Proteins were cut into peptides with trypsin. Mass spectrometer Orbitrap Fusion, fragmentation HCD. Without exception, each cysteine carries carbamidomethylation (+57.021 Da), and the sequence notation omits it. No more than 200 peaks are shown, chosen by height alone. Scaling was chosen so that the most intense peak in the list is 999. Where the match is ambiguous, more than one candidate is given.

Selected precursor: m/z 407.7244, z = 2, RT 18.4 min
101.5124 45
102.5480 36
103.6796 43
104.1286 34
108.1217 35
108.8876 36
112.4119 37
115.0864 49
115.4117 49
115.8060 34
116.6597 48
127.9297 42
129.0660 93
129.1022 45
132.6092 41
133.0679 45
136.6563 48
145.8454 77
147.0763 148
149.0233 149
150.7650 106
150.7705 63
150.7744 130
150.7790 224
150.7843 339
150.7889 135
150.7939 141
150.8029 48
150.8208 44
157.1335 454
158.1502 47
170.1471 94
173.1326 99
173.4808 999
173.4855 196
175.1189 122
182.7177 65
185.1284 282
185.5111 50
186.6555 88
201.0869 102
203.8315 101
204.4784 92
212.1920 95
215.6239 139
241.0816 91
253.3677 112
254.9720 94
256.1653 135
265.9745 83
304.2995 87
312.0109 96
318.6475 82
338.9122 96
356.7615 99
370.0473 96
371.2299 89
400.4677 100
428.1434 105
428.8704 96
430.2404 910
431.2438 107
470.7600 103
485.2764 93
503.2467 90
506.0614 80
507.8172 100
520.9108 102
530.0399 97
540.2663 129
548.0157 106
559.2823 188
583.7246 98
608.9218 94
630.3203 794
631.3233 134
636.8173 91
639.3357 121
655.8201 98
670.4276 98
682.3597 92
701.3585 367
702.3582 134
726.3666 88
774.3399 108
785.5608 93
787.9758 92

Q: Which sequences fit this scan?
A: LAAEPASR [near certain]

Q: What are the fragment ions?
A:
* 157.1335 = a2+
* 175.1189 = y1+
* 185.1284 = b2+
* 215.6239 = y4++
* 256.1653 = b3+
* 430.2404 = y4+
* 431.2438 = y4+ isotope
* 559.2823 = y5+
* 630.3203 = y6+
* 631.3233 = y6+ isotope
* 701.3585 = y7+
* 702.3582 = y7+ isotope

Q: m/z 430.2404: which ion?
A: For m/z 430.2404, the assignment is y4+: the last 4 residues (PASR), charge 1+.

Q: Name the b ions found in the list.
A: b2 and b3.

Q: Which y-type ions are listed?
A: y1, y4, y5, y6 and y7.

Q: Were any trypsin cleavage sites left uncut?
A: No.